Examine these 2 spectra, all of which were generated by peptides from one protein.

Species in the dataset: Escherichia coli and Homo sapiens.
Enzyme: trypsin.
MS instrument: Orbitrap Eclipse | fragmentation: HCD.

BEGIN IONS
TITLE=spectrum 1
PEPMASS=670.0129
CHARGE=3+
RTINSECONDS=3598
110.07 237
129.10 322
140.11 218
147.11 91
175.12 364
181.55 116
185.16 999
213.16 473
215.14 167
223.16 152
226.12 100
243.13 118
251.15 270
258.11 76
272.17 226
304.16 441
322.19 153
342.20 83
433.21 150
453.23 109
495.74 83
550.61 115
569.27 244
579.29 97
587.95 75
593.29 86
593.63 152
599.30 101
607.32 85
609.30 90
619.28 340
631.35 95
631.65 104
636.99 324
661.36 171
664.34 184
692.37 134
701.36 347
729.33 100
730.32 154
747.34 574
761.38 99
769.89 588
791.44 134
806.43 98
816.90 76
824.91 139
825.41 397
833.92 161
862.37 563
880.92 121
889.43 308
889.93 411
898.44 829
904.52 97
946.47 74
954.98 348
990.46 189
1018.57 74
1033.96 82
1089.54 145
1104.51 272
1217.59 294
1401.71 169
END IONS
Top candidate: VLEQHK(prop)LNKDQWEER (confidence 90%)
Assigned peaks: immonium H (110.07) | y1 (175.12) | a2 (185.16) | b2 (213.16) | int LE-CO (215.14) | int LE (243.13) | int EQ (258.11) | y2 (304.16) | int HK(prop) (322.19) | b3 (342.20) | y3 (433.21) | b4-NH3 (453.23) | y7 2+ (495.74) | int EQHK(prop) (579.29) | y13 3+ (599.30) | b5 (607.32) | y9 2+ (609.30) | y4 (619.28) | b10 2+ (631.35) | y14 3+ (636.99) | parent-NH3 3+ (664.34) | y10 2+ (701.36) | y5-H2O (729.33) | y5-NH3 (730.32) | y5 (747.34) | y11-NH3 2+ (761.38) | y11 2+ (769.89) | b6 (791.44) | y12-H2O 2+ (824.91) | y12-NH3 2+ (825.41) | y12 2+ (833.92) | y6 (862.37) | y13-H2O 2+ (889.43) | y13-NH3 2+ (889.93) | y13 2+ (898.44) | b7 (904.52) | y14-NH3 2+ (946.47) | y14 2+ (954.98) | y7 (990.46) | b8 (1018.57) | y8 (1104.51) | y9 (1217.59) | y10 (1401.71)

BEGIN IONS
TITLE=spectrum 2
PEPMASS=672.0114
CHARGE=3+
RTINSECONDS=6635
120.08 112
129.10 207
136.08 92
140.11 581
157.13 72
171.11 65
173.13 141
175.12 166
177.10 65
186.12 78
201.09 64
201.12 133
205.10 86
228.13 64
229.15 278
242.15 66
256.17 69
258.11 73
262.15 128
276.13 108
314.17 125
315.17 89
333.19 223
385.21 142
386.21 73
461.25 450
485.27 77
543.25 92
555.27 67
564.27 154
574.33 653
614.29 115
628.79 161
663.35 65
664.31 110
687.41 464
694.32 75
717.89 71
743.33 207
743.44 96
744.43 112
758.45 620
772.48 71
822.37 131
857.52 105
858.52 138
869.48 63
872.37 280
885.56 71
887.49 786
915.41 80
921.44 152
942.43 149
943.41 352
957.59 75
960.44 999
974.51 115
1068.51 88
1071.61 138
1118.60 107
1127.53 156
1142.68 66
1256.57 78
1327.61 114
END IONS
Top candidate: ERQEAEEAK(prop)EALLQASR (confidence 90%)
Assigned peaks: y1 (175.12) | int EA (201.09) | int LQ (242.15) | int AK(prop) (256.17) | int QE (258.11) | y2 (262.15) | int K(prop)E (314.17) | y3 (333.19) | int EAK(prop) (385.21) | y4 (461.25) | b4 (543.25) | b9-H2O 2+ (555.27) | b9 2+ (564.27) | y5 (574.33) | b5 (614.29) | b10 2+ (628.79) | b11 2+ (664.31) | y6 (687.41) | b6 (743.33) | y7 (758.45) | y8-H2O (869.48) | b7 (872.37) | y8 (887.49) | a8 (915.41) | b8 (943.41) | y9 (1071.61) | b9 (1127.53) | b10 (1256.57) | b11 (1327.61)

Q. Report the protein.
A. Moesin (MSN, P26038, Homo sapiens).

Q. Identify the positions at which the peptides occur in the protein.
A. VLEQHKLNKDQWEER (157-171), ERQEAEEAKEALLQASR (392-408).

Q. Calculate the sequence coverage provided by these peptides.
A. 32 of 577 amino acid residues (6%).